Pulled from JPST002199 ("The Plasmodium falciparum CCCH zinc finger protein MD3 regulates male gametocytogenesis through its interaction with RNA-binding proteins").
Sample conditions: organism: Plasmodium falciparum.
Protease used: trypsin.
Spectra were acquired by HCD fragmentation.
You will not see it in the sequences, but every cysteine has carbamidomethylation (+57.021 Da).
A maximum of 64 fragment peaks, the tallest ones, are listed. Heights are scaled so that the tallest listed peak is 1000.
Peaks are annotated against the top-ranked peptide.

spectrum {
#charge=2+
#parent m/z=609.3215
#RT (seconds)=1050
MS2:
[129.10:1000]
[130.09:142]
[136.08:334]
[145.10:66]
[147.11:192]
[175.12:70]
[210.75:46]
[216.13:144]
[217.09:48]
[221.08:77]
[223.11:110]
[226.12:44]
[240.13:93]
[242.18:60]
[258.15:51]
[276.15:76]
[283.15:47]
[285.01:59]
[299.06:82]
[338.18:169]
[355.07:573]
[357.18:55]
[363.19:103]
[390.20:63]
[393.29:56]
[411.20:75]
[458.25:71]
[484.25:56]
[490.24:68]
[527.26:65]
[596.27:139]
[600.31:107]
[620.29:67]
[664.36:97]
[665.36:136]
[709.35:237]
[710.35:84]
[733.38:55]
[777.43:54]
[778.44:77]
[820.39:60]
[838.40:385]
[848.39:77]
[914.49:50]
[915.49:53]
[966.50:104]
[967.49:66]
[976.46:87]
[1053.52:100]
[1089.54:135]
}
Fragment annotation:
y1-18 129.10
y1-17 130.09
y1 147.11
b2 242.18
y2-18 258.15
y2 276.15
int LQD 357.18
y3 390.20
b9-18^2 527.26
prec-18^2 600.31
y5 620.29
y6 733.38
y7 848.39
y8 976.46
b9-18 1053.52
y9 1089.54
Matches:
1) KLQDLTENEK | high, 99%
Modified residues: none | Calculated monoisotopic mass: 1216.6299 Da | Error: -1.2 ppm | Explained intensity: 37% | Order taken from the database: T6-E7